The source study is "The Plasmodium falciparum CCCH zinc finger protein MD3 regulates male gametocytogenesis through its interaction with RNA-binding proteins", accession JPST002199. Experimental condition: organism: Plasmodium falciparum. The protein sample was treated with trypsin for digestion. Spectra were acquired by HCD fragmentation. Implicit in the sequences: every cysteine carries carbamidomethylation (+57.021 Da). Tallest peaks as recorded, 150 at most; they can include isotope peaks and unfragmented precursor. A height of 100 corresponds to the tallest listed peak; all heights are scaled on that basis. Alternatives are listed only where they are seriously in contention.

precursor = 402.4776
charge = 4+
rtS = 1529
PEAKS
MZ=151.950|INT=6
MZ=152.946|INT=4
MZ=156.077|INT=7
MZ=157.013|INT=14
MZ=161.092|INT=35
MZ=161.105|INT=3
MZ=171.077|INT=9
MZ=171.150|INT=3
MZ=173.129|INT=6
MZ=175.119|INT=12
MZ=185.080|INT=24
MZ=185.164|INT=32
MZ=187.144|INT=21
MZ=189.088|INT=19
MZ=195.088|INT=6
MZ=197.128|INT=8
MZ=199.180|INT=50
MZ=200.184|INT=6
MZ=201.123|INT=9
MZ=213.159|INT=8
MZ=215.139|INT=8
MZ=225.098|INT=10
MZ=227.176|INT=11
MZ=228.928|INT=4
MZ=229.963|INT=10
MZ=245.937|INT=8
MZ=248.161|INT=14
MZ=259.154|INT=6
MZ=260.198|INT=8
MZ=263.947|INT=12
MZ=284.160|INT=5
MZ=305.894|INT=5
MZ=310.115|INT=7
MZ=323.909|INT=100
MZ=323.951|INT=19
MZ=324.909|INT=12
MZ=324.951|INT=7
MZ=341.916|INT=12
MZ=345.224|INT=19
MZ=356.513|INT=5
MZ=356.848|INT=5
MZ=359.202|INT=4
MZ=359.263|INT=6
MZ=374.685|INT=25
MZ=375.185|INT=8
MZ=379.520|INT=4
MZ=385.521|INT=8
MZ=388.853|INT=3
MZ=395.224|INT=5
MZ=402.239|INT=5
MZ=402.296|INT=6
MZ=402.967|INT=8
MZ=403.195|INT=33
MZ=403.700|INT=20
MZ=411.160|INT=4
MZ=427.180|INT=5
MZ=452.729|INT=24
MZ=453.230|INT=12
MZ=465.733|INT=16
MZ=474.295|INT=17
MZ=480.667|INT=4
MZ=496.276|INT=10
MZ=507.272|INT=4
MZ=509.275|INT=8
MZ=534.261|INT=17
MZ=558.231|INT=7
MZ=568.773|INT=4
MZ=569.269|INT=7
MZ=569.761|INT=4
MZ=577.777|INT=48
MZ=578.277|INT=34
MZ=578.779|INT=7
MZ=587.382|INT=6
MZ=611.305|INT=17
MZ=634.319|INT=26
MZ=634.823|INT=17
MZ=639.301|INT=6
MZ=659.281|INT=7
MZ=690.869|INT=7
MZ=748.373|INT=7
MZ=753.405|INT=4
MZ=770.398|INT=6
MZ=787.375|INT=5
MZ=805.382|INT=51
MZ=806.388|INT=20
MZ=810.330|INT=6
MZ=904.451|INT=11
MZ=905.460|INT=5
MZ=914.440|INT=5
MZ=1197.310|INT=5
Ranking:
1) IILISHCGRPDGLR (very high)
Modified residues: only the fixed ones
Formula: C69H119N23O19S
Bond coverage: 7 of 13
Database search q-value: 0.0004
Fragment annotation: a2 = 199.180, y10^2 = 577.777, y10^2+i = 578.277, y11^2 = 634.319, y3 = 345.224, y9^2 = 534.261, y11^2+i = 634.823, y8^2 = 465.733, y1 = 175.119, b2 = 227.176, y10^3 = 385.521, y12^2 = 690.869, y10^2+2i = 578.779, y10-NH3^2 = 569.269, a2+i = 200.184, y9^3+i = 356.848, y9^3 = 356.513, y10-H2O^2 = 568.773, y7-NH3 = 753.405
Probable second peptide in the scan: STLVGHDTFTK (3+), giving b2 = 189.088, y2 = 248.161, y4 = 496.276, y5 = 611.305, y7 = 805.382, y8 = 904.451